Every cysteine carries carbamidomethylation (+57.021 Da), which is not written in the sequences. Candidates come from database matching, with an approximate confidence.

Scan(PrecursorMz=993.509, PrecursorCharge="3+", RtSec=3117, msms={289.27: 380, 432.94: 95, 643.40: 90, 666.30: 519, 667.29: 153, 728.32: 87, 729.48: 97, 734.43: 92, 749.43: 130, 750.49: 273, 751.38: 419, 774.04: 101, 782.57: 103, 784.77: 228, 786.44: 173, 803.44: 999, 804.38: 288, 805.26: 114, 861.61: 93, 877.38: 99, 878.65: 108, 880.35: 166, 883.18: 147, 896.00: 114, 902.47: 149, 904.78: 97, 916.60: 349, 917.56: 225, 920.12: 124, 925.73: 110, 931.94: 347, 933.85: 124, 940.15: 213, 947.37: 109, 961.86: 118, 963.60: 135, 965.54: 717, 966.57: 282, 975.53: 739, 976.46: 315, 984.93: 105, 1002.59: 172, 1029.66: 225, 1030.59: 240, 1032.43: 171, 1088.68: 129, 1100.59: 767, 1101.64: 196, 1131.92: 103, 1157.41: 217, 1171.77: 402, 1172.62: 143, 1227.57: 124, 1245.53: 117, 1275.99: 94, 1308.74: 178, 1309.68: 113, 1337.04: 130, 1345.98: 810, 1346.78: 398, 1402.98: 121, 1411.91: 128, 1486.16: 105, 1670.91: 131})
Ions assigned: 289.27: y2 | 666.30: y5 | 803.44: y6 | 916.60: y7 | 1029.66: y8 | 1100.59: y9 | 1171.77: y10 | 1308.74: y11 | 784.77: y14++ | 931.94: y26+++ | 1227.57: b12 | 1411.91: b14 | 1670.91: b17 | 904.78: b18++ | 940.15: b19++ | 975.53: b20++ | 1032.43: b21++ | 1088.68: b22++ | 1157.41: b23++ | 1345.98: b26++ | 1402.98: b27++ | 786.44: y6-NH3 | 667.29: y5 M+1 | 804.38: y6 M+1 | 917.56: y7 M+1 | 1101.64: y9 M+1 | 1172.62: y10 M+1 | 1309.68: y11 M+1
Leading candidate: ADSGVSNLTRPEAISATHAALLHYVDNR [0.90]
Elemental formula: C127H204N40O43
Matched intensity: 59%
Backbone bonds with an ion: 12 of 27
Measured neutral mass: 2977.505 Da
Residues the ladder does not order: A1-D2, S3-E12, A13-I14, S15-T17, Y24-D26

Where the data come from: The sample was obtained from Cutibacterium granulosum DSM 20700. Peptides were produced with trypsin as the protease. Instrument used: Orbitrap Fusion Lumos. Fragmentation used: CID. Fragment tolerance: 0.5 m/z.